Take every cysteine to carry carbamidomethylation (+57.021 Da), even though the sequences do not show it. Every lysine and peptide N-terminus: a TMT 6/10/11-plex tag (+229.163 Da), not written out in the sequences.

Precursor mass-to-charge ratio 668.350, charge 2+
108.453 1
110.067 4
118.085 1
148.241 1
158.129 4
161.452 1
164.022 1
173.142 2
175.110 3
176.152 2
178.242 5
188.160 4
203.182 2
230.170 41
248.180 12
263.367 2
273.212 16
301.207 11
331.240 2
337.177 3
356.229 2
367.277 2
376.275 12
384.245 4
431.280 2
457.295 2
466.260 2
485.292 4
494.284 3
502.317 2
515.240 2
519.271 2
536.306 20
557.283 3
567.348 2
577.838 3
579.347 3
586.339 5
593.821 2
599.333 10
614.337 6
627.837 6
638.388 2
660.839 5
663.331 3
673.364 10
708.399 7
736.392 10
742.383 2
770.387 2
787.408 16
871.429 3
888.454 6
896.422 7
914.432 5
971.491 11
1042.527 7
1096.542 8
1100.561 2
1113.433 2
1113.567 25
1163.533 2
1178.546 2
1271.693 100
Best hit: AM(ox)TNHCK
Confidence: very high, 99%
Mods: oxidation on M2 | Formula: C49[13C]8H96N14[15N]2O16S2 | Calculated monoisotopic mass: 1334.6841 Da | Cleavages seen: 6 of 6 | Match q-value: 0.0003 | From protein: Zinc finger protein 638 (ZNF638, Q14966) | Location: 1942-1948 | Observed mass: 1334.685 Da | Order not fixed by the main ion series: none
Fragment ions: 230.170 (intact tag); 273.212 (a1); 301.207 (b1); 376.275 (y1); 384.245 (b2-CH4SO); 485.292 (b3-CH4SO); 536.306 (y2); 599.333 (b4-CH4SO); 663.331 (b4); 673.364 (y3); 736.392 (b5-CH4SO); 770.387 (y4-NH3); 787.408 (y4); 871.429 (y5-NH3); 888.454 (y5); 896.422 (b6-CH4SO); 971.491 (y6-CH4SO)

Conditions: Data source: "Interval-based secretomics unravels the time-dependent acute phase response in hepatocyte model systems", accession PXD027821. Sample organism: Homo sapiens. The protease here was trypsin. MS/MS acquired on Q Exactive.